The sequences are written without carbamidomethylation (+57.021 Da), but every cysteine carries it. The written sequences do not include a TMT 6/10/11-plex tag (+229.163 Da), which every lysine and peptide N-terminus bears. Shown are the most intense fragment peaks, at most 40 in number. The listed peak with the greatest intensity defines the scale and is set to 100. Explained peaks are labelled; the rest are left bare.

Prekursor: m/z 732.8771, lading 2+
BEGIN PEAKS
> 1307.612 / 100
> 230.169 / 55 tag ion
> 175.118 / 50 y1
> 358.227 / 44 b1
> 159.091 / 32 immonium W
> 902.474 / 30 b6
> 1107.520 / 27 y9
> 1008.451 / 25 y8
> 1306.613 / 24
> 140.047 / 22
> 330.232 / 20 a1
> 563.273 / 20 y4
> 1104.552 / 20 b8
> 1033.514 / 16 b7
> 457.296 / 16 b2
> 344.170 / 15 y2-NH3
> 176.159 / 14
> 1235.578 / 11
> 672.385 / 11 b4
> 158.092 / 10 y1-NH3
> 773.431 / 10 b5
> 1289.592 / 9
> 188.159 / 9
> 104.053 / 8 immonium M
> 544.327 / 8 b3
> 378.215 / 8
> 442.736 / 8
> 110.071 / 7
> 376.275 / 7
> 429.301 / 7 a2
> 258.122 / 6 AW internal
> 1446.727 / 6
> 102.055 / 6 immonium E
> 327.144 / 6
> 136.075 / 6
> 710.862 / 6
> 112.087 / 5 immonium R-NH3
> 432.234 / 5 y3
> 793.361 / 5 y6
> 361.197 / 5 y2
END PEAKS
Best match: QVSQTEMAWR
Probability: 99%
Other possibilities: nothing close
Molecular formula: C60[13C]4H102N17[15N]O19S
Calculated monoisotopic mass: 1463.7394 Da
Error: +0.2 ppm
Cleavages seen: 9 of 9
Protein's organism: Nematostella vectensis
Stretches of unproven order: none

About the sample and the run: Organism(s): Nematostella vectensis. The study defines the extracellular matrix proteome (matrisome) of the sea anemone Nematostella vectensis and how it changes across life stages. Decellularized mesoglea from planula larvae (3 dpf), primary polyps (10 dpf) and adults was analysed in biological triplicates by TMT9plex quantitative proteomics with high pH fractionation. Experimental condition: material: decellularized mesoglea (extracellular matrix). Digestion of the proteins employed trypsin. Instrument used: Q Exactive.